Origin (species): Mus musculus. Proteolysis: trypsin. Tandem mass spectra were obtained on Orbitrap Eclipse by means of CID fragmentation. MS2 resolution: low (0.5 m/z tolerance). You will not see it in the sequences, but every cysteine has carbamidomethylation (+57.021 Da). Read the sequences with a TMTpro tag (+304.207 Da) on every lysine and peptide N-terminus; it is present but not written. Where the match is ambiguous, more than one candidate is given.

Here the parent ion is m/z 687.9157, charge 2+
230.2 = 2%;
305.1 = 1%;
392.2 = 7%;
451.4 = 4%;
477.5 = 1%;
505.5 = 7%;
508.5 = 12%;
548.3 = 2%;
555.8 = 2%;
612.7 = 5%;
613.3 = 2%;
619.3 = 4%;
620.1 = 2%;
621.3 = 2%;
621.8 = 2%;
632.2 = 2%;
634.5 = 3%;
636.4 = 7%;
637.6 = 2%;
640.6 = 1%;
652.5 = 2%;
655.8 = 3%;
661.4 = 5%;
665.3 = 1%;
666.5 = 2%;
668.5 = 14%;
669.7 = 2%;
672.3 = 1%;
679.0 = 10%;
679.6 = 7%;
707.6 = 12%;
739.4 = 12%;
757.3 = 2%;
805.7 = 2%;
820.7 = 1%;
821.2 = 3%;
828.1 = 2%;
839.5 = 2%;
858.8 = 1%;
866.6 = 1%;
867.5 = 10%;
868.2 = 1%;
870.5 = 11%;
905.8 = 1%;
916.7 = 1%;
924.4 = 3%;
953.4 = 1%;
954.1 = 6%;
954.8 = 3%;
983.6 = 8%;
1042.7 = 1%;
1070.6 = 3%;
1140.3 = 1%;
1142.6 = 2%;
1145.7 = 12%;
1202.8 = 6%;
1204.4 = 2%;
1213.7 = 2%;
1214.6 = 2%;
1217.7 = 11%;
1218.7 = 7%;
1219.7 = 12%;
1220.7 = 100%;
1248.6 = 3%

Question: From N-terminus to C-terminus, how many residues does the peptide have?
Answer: Residues: 7.

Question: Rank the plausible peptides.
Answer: SLYAQGK
How sure: 99%

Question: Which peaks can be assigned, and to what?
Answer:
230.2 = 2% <none>;
305.1 = 1% <none>;
392.2 = 7% <b(1)>;
451.4 = 4% <y(1)>;
477.5 = 1% <none>;
505.5 = 7% <b(2)>;
508.5 = 12% <y(2)>;
548.3 = 2% <none>;
555.8 = 2% <none>;
612.7 = 5% <none>;
613.3 = 2% <none>;
619.3 = 4% <y(3)-NH3>;
620.1 = 2% <y(3)-NH3 M+1>;
621.3 = 2% <none>;
621.8 = 2% <none>;
632.2 = 2% <none>;
634.5 = 3% <none>;
636.4 = 7% <y(3)>;
637.6 = 2% <y(3) M+1>;
640.6 = 1% <none>;
652.5 = 2% <none>;
655.8 = 3% <none>;
661.4 = 5% <none>;
665.3 = 1% <none>;
666.5 = 2% <none>;
668.5 = 14% <b(3)>;
669.7 = 2% <none>;
672.3 = 1% <none>;
679.0 = 10% <precursor-H2O++>;
679.6 = 7% <none>;
707.6 = 12% <y(4)>;
739.4 = 12% <b(4)>;
757.3 = 2% <none>;
805.7 = 2% <none>;
820.7 = 1% <none>;
821.2 = 3% <none>;
828.1 = 2% <none>;
839.5 = 2% <none>;
858.8 = 1% <none>;
866.6 = 1% <none>;
867.5 = 10% <b(5)>;
868.2 = 1% <none>;
870.5 = 11% <y(5)>;
905.8 = 1% <none>;
916.7 = 1% <none>;
924.4 = 3% <b(6)>;
953.4 = 1% <none>;
954.1 = 6% <none>;
954.8 = 3% <none>;
983.6 = 8% <y(6)>;
1042.7 = 1% <none>;
1070.6 = 3% <none>;
1140.3 = 1% <none>;
1142.6 = 2% <none>;
1145.7 = 12% <none>;
1202.8 = 6% <none>;
1204.4 = 2% <none>;
1213.7 = 2% <none>;
1214.6 = 2% <none>;
1217.7 = 11% <none>;
1218.7 = 7% <none>;
1219.7 = 12% <none>;
1220.7 = 100% <none>;
1248.6 = 3% <none>

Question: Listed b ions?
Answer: b1, b2, b3, b4, b5 and b6.

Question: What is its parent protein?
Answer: Large ribosomal subunit protein eL42 (Rpl36a, P83882), residues 32 to 38; the same sequence is also encoded elsewhere (other genes: 1).